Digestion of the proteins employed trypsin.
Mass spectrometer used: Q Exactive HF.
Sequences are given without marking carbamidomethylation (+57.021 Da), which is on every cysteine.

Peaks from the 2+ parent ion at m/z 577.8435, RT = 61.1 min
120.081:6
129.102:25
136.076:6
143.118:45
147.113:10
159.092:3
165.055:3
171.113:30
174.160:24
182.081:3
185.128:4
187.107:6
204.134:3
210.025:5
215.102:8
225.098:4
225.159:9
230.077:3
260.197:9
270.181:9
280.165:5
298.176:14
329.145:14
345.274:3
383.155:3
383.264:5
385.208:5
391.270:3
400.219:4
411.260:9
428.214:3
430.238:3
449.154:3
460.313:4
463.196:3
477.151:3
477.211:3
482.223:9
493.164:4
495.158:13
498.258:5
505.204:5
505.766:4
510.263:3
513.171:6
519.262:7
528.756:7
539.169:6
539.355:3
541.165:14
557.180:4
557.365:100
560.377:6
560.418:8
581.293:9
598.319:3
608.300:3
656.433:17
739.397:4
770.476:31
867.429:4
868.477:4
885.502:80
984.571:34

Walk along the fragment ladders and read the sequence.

The precursor sits at m/z 577.8435 with charge 2+, so the neutral mass is 1153.672 Da.

Start at 19.018 (water plus a proton) and follow the y series from the C-terminus:
y1 147.113: +128.095 = K
y2 260.197: +113.084 = L/I
y4 460.313: +200.116 = possibly L/I + S, or T + V
y5 557.365: +97.052 = P
y6 656.433: +99.068 = V
y7 770.476: +114.043 = N
y8 885.502: +115.026 = D
y9 984.571: +99.069 = V
Interval from the last y ion to the full peptide (MH+): 170.11 = possibly A + V, or G + L/I

b series, reading in from the N-terminus, initial value a proton (1.007):
b2 171.113: +170.106 = possibly A + V, or G + L/I
b3 270.181: +99.068 = V
b4 385.208: +115.027 = D
b6 598.319: +213.111 = possibly G + R, or N + V

These singly charged ions give only part of the sequence: [170.106 Da]VDNVP[200.116 Da]LK. Each L may be isoleucine.

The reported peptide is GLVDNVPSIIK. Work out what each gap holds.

170.106 = GL (calculated 170.106)
200.116 = SI (calculated 200.116)
Its calculated mass is 1153.671 Da, and the precursor gives 1153.672.

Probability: 99%
Peak annotations:
129.102	y1-18
143.118	a2
147.113	y1
171.113	b2
187.107	VD-28 internal
215.102	VD internal
230.077	DN internal
260.197	y2
270.181	b3
280.165	PSI-18 internal
298.176	PSI internal
329.145	VDN internal
385.208	b4
411.260	PSII internal
428.214	VDNV internal
460.313	y4
482.223	b5-17
539.355	y5-18
557.365	y5
581.293	b6-17
598.319	b6
656.433	y6
770.476	y7
868.477	y8-17
885.502	y8
984.571	y9